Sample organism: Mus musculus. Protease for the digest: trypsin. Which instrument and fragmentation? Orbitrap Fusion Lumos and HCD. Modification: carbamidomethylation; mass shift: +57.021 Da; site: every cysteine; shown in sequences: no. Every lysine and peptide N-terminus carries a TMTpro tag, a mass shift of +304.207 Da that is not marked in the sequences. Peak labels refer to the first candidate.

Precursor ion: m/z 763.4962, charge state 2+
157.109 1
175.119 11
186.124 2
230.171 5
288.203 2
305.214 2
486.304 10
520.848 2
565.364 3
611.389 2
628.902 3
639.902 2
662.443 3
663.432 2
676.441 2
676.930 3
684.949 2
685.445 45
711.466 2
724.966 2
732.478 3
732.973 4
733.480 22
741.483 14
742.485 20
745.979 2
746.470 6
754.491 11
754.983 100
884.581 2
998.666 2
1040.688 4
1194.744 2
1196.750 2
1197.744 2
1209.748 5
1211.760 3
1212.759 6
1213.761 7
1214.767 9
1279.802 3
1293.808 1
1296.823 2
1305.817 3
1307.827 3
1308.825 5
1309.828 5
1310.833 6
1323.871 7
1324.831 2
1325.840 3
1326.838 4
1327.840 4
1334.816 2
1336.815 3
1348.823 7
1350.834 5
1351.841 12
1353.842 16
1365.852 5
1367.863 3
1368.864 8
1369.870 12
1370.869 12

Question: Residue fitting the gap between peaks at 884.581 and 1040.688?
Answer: gap=156.107; residue=arginine (R); residue mass=156.101

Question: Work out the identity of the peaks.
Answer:
* 175.119 = y1
* 288.203 = y2
* 486.304 = y4
* 884.581 = b2
* 1040.688 = b3
* 676.441 = b6(2+)
* 157.109 = y1-H2O
* 611.389 = b5-NH3(2+)
* 754.491 = parent-H2O(2+)
* 754.983 = parent-NH3(2+)
* 305.214 = whole tag

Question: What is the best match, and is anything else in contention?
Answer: FKRPTLR
Estimated probability: 0.85

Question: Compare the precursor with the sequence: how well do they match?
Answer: m/z (calc) = 763.4948; error = +1.9 ppm.

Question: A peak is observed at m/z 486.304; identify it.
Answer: m/z 486.304 is assigned as y4, that is, the last 4 residues (PTLR), charge 1+.